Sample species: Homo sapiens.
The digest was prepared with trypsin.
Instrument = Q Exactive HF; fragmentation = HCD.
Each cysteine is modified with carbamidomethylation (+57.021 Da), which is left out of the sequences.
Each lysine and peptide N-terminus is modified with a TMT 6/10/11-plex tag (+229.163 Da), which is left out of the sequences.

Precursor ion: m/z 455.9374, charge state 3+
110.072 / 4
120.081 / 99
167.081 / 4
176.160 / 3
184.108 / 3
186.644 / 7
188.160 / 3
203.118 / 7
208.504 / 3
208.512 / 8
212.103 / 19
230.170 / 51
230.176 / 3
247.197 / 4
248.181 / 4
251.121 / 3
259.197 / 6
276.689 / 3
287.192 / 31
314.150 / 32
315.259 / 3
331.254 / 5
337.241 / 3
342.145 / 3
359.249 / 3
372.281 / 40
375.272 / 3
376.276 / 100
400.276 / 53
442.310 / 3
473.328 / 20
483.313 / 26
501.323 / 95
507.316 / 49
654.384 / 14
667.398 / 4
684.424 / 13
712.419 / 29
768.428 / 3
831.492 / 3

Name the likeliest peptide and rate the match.
1. GITPNFMK (confidence 99%)

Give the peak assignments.
ion	m/z
y1	376.276
Imm-F	120.081
b3	501.323
b2	400.276
intact tag	230.170
y2	507.316
a2	372.281
b1	287.192
b5	712.419
b3-H2O	483.313
a3	473.328
int. PN	212.103
y3	654.384
a5	684.424
a1	259.197
y1-NH3	359.249
y4	768.428
int. PN-CO	184.108

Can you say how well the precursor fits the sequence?
Theoretical m/z 455.9370; mass error +0.9 ppm.

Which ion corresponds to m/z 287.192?
That peak, m/z 287.192, is b1: the first residue (G), charge 1+.

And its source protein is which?
Mitochondrial adenyl nucleotide antiporter SLC25A24 (SLC25A24, Q6NUK1), residues 446 to 453.